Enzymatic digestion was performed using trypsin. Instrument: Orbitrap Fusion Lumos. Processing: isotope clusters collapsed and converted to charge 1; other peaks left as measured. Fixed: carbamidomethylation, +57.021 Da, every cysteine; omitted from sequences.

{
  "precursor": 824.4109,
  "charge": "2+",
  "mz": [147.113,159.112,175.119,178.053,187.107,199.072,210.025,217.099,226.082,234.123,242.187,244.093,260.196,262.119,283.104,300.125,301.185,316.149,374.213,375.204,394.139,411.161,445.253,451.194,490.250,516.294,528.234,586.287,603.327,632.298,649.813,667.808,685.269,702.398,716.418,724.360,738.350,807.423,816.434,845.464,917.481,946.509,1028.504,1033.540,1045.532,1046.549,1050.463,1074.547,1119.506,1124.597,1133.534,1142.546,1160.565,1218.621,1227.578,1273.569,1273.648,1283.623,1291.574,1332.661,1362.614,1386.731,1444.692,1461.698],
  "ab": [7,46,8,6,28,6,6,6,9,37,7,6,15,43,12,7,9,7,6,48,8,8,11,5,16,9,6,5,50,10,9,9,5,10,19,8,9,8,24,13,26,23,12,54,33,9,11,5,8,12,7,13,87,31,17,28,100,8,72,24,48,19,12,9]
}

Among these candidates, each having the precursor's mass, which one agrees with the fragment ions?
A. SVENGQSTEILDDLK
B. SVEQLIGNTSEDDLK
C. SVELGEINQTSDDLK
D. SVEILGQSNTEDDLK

Option: A; peptide: SVENGQSTEILDDLK.

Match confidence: firm, 99%
Explained peaks:
147.113 → y1
260.196 → y2
490.250 → y4
603.327 → y5
716.418 → y6
845.464 → y7
946.509 → y8
1033.540 → y9
1218.621 → y11
1332.661 → y12
1461.698 → y13
187.107 → b2
316.149 → b3
242.187 → y2-H2O
1444.692 → y13-NH3
685.269 → b7-NH3
159.112 → a2